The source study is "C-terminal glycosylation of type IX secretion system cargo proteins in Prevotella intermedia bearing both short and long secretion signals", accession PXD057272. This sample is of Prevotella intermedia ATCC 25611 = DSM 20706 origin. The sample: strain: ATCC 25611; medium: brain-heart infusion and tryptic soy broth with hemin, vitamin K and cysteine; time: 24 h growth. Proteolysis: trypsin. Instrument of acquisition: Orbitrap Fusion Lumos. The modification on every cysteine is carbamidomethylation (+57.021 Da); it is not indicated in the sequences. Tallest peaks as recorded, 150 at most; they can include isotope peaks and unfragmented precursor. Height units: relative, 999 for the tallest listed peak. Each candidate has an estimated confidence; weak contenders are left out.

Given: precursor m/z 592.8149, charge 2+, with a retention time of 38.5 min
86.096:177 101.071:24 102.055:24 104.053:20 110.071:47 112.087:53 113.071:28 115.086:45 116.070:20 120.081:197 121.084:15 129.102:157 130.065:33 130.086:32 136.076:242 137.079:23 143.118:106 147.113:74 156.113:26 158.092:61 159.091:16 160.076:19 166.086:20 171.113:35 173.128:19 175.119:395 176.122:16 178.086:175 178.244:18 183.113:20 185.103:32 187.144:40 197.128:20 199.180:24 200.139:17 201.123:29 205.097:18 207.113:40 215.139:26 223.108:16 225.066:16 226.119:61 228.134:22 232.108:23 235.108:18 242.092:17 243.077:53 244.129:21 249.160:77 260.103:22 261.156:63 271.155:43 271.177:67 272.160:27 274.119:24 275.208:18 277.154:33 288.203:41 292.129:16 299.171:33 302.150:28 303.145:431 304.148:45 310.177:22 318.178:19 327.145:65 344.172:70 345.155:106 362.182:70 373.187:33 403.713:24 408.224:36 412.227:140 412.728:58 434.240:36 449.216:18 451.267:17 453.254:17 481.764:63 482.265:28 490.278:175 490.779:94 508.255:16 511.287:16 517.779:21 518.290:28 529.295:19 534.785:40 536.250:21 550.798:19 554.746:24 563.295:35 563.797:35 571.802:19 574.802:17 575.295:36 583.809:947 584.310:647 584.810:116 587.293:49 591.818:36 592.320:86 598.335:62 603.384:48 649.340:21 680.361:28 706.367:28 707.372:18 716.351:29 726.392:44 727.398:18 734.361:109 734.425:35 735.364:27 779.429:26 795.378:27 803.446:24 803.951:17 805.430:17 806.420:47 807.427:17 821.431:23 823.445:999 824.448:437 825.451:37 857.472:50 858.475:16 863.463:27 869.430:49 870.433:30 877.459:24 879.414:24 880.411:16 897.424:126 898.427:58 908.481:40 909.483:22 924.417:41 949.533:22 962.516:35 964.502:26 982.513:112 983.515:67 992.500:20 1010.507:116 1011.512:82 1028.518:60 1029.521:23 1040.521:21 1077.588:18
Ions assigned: 175.119 y1; 288.203 y2; 451.267 y3; 598.335 y4; 726.392 y5; 823.445 y6; 412.227 y6++; 490.278 y7++; 362.182 b2; 587.293 b4; 734.361 b5; 897.424 b6; 449.216 b6++; 1010.507 b7; 158.092 y1-NH3; 271.177 y2-NH3; 434.240 y3-NH3; 806.420 y6-NH3; 403.713 y6-NH3++; 962.516 y7-NH3; 481.764 y7-NH3++; 344.172 b2-H2O; 345.155 b2-NH3; 716.351 b5-H2O; 879.414 b6-H2O; 992.500 b7-H2O; 178.086 a1; 706.367 a5; 869.430 a6; 982.513 a7; 583.809 precursor-H2O++; 226.119 internal PQ; 249.160 internal YL-CO; 277.154 internal YL; 373.187 internal PQF; 536.250 internal PQFY; 86.096 immonium L/I; 101.071 immonium Q; 112.087 immonium R-NH3; 120.081 immonium F; 136.076 immonium Y; 121.084 immonium F M+1; 137.079 immonium Y M+1; 176.122 y1 M+1; 412.728 y6++ M+1; 482.265 y7-NH3++ M+1; 490.779 y7++ M+1; 584.310 precursor-H2O++ M+1; 584.810 precursor-H2O++ M+2; 707.372 a5 M+1; 727.398 y5 M+1; 735.364 b5 M+1; 807.427 y6-NH3 M+1; 824.448 y6 M+1; 825.451 y6 M+2; 870.433 a6 M+1; 880.411 b6-H2O M+1; 898.427 b6 M+1; 983.515 a7 M+1; 1011.512 b7 M+1
ID: (ac)-YRPQFYLR 85%
Elemental formula: C57H81N15O13 | Calculated monoisotopic mass: 1183.6138 Da | Intensity explained: 69% | Bond coverage: 7 of 7 | Source protein: Elongation factor Tu (tuf, A0A2G9IHV0) | Protein positions: 328-335 | Precursor neutral mass: 1183.615 Da | Residues whose order the peaks leave open: none